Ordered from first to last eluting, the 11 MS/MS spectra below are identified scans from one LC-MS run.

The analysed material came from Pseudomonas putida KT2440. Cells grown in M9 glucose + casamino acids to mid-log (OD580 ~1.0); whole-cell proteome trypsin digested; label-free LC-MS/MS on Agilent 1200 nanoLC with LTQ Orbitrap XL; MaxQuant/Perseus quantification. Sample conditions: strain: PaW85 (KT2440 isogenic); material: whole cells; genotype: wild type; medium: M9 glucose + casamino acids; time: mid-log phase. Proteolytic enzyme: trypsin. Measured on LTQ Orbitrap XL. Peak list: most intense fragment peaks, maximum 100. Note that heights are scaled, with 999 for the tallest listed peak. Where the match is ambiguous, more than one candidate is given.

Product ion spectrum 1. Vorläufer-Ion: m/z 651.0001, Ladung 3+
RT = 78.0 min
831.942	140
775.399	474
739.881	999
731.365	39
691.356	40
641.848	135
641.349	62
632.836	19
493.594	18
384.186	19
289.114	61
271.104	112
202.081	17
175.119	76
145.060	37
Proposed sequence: SGGSIAPGFEGGQQPLHRR - strong
Calculated monoisotopic mass: 1949.9820 Da
Explained peaks: 175.119 [y1], 691.356 [y12++], 739.881 [y13++], 775.399 [y14++], 831.942 [y15++], 145.060 [b2], 202.081 [b3], 289.114 [b4], 731.365 [y13-NH3++], 271.104 [b4-H2O], 384.186 [b5-H2O]

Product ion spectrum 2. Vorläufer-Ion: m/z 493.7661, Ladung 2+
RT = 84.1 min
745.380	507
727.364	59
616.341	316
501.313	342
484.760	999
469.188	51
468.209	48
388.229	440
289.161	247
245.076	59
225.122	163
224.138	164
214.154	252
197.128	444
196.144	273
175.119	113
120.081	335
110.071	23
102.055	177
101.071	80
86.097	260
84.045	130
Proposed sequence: QLEDIVNR - very strong
Calculated monoisotopic mass: 985.5193 Da
Explained peaks: 175.119 [y1], 289.161 [y2], 388.229 [y3], 501.313 [y4], 616.341 [y5], 745.380 [y6], 224.138 [b2-H2O], 225.122 [b2-NH3], 468.209 [b4-H2O], 469.188 [b4-NH3], 101.071 [a1], 214.154 [a2], 484.760 [parent-H2O++], 245.076 [internal ED], 84.045 [immonium E-H2O], 86.097 [immonium L/I], 102.055 [immonium E]

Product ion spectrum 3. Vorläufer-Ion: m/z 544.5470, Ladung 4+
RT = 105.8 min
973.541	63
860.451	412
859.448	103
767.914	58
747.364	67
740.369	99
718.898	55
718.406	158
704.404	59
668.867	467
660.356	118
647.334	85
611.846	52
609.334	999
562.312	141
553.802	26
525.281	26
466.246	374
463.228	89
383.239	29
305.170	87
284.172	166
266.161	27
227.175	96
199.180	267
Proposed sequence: RPVGDKLSVNGVNVMPEVHK - strong
Calculated monoisotopic mass: 2174.1630 Da
Explained peaks: 284.172 [y2], 383.239 [y3], 609.334 [y5], 305.170 [y5++], 740.369 [y6], 525.281 [b5], 562.312 [b11++], 611.846 [b12++], 668.867 [b13++], 718.406 [b14++], 266.161 [y2-H2O], 553.802 [b11-NH3++], 660.356 [b13-NH3++], 463.228 [internal PEVH]

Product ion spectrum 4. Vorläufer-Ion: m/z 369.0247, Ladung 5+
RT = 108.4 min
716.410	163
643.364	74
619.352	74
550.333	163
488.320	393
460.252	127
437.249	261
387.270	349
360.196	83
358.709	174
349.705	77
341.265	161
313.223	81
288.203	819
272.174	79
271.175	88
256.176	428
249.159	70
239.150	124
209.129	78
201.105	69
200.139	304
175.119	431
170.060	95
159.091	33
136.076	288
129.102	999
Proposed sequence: AKIAGFRPGKVPMTVIR - very strong
Calculated monoisotopic mass: 1840.0869 Da
Explained peaks: 175.119 [y1], 288.203 [y2], 387.270 [y3], 488.320 [y4], 619.352 [y5], 716.410 [y6], 358.709 [y6++], 200.139 [b2], 313.223 [b3], 271.175 [y2-NH3], 349.705 [y6-H2O++]

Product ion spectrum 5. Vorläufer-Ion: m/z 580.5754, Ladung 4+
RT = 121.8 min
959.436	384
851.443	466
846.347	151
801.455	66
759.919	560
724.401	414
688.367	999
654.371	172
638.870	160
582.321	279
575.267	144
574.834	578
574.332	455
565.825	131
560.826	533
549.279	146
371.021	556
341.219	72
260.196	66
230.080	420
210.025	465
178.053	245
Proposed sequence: SMVKEIIAGNGVGPNKDHVLLK - strong
Calculated monoisotopic mass: 2318.2780 Da
Explained peaks: 260.196 [y2], 560.826 [y10++], 638.870 [y12++], 724.401 [y14++], 759.919 [y15++], 688.367 [b6], 801.455 [b7]

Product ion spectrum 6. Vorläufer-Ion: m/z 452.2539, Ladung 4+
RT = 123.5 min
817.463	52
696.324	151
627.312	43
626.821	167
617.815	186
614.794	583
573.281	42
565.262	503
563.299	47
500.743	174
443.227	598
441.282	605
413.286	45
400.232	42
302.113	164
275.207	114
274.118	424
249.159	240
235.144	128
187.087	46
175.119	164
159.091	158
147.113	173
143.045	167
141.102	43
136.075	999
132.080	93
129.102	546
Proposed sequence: KVGVGLGTNYEQWVKK - strong
Calculated monoisotopic mass: 1804.9836 Da
Explained peaks: 147.113 [y1], 275.207 [y2], 817.463 [y6], 626.821 [y10++], 441.282 [b5], 129.102 [y1-H2O], 400.232 [y6-H2O++], 617.815 [y10-H2O++], 413.286 [a5], 136.075 [immonium Y], 159.091 [immonium W]

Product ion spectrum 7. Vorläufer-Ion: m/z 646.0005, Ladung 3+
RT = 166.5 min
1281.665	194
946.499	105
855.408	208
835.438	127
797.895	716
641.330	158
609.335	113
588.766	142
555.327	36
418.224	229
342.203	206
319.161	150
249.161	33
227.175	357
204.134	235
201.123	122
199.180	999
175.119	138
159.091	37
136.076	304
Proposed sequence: LLDPSEPTHSALAWVDGK - strong
Calculated monoisotopic mass: 1934.9738 Da
Explained peaks: 204.134 [y2], 319.161 [y3], 418.224 [y4], 946.499 [y9], 1281.665 [y12], 641.330 [y12++], 797.895 [y15++], 855.408 [y16++], 227.175 [b2], 342.203 [b3], 199.180 [a2], 159.091 [immonium W]

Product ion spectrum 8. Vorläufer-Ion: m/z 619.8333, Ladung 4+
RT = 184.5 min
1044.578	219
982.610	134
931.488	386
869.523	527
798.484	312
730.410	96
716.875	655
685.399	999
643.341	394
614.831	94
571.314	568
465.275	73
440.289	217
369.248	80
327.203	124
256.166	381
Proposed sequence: KLAEIFDGGIFGSPDAKEEIIAR - strong
Calculated monoisotopic mass: 2475.3009 Da
Explained peaks: 730.410 [y6], 465.275 [y8++], 571.314 [y10++], 614.831 [y11++], 643.341 [y12++], 931.488 [b9], 1044.578 [b10], 716.875 [b14++], 685.399 [b6-NH3]
Probable co-eluting peptide: AALLALPNVSLR/2 at m/z 619.38, with 256.166 [b3], 369.248 [b4], 440.289 [b5], 798.484 [y7], 869.523 [y8], 982.610 [y9]

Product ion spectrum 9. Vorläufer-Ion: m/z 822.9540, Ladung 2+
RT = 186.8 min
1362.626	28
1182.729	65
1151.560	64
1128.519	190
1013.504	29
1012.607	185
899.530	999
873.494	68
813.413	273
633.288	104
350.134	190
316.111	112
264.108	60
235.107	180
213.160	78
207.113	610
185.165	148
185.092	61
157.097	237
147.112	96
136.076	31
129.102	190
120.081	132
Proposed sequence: AEDFGLLPGLESLRK - strong
Calculated monoisotopic mass: 1643.8883 Da
Explained peaks: 147.112 [y1], 899.530 [y8], 1012.607 [y9], 1182.729 [y11], 316.111 [b3], 633.288 [b6], 129.102 [y1-H2O], 120.081 [immonium F]

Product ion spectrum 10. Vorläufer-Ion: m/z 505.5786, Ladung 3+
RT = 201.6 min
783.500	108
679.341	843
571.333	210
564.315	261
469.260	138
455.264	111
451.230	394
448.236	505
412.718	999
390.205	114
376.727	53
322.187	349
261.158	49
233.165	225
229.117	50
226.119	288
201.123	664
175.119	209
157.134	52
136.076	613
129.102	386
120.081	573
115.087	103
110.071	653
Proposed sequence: LFEMESVDLEFR - very strong
Calculated monoisotopic mass: 1513.7123 Da
Explained peaks: 175.119 [y1], 322.187 [y2], 451.230 [y3], 226.119 [y3++], 564.315 [y4], 679.341 [y5], 261.158 [b2], 390.205 [b3], 233.165 [a2], 201.123 [internal DL-CO], 229.117 [internal DL], 120.081 [immonium F]

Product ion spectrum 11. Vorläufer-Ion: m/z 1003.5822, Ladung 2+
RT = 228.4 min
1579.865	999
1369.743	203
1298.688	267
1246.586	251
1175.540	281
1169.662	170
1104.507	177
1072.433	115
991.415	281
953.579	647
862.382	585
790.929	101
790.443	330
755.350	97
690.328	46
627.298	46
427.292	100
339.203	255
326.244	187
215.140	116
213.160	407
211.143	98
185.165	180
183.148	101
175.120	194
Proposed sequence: VILTPLAETDPAALVLVDR - strong
Calculated monoisotopic mass: 2005.1459 Da
Explained peaks: 175.120 [y1], 953.579 [y9], 1169.662 [y11], 1298.688 [y12], 1369.743 [y13], 1579.865 [y15], 790.443 [y15++], 213.160 [b2], 326.244 [b3], 427.292 [b4], 185.165 [a2], 183.148 [internal PL-CO], 211.143 [internal PL], 215.140 [internal LT], 627.298 [internal PLAETD]